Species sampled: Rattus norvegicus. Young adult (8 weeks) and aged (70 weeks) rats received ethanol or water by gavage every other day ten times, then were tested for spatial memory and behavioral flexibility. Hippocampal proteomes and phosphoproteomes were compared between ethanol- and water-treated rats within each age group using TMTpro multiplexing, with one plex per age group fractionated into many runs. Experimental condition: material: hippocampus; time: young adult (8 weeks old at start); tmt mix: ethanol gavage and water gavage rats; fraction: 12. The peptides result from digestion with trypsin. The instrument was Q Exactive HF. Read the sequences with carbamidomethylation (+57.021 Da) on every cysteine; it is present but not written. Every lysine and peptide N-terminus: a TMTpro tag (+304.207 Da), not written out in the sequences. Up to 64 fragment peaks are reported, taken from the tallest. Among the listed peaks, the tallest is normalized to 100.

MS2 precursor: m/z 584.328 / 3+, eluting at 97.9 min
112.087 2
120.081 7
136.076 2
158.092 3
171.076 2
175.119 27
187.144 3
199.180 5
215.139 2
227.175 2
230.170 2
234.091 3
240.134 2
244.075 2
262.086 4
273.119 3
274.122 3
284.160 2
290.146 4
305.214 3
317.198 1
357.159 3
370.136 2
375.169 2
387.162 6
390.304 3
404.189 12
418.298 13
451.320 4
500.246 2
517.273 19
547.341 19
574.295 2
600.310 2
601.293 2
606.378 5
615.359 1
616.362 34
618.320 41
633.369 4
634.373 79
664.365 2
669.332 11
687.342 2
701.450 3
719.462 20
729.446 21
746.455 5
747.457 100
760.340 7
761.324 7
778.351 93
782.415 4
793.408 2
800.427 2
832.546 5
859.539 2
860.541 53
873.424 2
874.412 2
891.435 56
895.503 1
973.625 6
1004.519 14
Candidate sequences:
1. LESLLLCTLNDR	very high
Modifications: only the fixed ones
Chemical formula: C69[13C]7H132N18[15N]2O24S
Theoretical neutral mass: 1749.9620 Da
Matched intensity: 91%
Bond coverage: 11 of 11
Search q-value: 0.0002
From protein: Ras GTPase-activating protein 1 (Rasa1, P50904)
Protein's organism: Rattus norvegicus
Order not fixed by the main ion series: none
Annotation:
  175.119 y1+
  290.146 y2+
  404.189 y3+
  517.273 y4+
  618.320 y5+
  778.351 y6+
  891.435 y7+
  1004.519 y8+
  418.298 b1+
  547.341 b2+
  634.373 b3+
  747.457 b4+
  860.541 b5+
  973.625 b6+
  158.092 y1-NH3+
  273.119 y2-NH3+
  387.162 y3-NH3+
  500.246 y4-NH3+
  600.310 y5-H2O+
  601.293 y5-NH3+
  760.340 y6-H2O+
  761.324 y6-NH3+
  873.424 y7-H2O+
  874.412 y7-NH3+
  616.362 b3-H2O+
  729.446 b4-H2O+
  390.304 a1+
  606.378 a3+
  719.462 a4+
  832.546 a5+
  187.144 internal TL-CO
  199.180 internal LL-CO
  215.139 internal TL
  227.175 internal LL
  234.091 internal CT-CO
  244.075 internal CT-H2O
  262.086 internal CT
  274.122 internal LC
  357.159 internal LCT-H2O
  375.169 internal LCT
  112.087 imm. R-NH3
  305.214 whole tag